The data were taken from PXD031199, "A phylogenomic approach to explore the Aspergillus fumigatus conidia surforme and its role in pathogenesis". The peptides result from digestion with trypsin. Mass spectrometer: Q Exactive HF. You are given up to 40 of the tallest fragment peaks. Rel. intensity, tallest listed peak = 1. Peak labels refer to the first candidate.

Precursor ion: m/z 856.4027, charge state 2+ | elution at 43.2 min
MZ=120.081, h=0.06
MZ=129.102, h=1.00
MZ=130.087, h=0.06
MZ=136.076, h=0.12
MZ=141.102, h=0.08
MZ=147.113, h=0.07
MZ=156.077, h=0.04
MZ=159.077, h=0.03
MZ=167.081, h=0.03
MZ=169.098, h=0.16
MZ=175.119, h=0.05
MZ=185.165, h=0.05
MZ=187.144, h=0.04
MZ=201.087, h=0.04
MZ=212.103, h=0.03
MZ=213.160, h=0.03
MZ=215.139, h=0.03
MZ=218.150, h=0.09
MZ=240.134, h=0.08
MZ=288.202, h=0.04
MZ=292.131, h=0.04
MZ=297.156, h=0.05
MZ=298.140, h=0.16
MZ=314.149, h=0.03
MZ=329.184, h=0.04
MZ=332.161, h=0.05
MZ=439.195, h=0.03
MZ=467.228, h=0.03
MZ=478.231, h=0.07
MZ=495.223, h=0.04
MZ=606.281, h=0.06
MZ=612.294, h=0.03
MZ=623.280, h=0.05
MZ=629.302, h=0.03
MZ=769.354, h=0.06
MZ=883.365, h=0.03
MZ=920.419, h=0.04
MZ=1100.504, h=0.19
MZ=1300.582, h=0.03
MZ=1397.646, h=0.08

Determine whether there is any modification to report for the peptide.
No.

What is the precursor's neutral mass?
That works out to 1710.791 Da: (m/z − 1.00728) × 2.

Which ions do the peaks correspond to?
147.113 = y(1)+ +K | 218.150 = y(2)+ +A | 478.231 = y(4)+ +ME | 606.281 = y(5)+ +Q | 769.354 = y(6)+ +Y | 1100.504 = y(9)+ +PSF | 1300.582 = y(11)+ +AE | 1397.646 = y(12)+ +P | 612.294 = b(6)+ | 129.102 = y(1)-H2O+ | 130.087 = y(1)-NH3+ | 329.184 = y(3)-H2O+ | 297.156 = b(3)-H2O+ | 298.140 = b(3)-NH3+ | 159.077 = a(2)+ | 314.149 = internal PSF-H2O | 332.161 = internal PSF | 439.195 = internal FYQ | 495.223 = internal PSFY | 623.280 = internal PSFYQ | 120.081 = imm F | 136.076 = imm Y

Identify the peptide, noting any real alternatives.
GEKPAEPSFYQMEAK, probability 99%

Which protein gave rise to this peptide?
Acyl-CoA-binding protein (IFM53868_03001, A0ABQ1AFQ1, Aspergillus udagawae), residues 94 to 108; number of other genes with the same peptide: 4.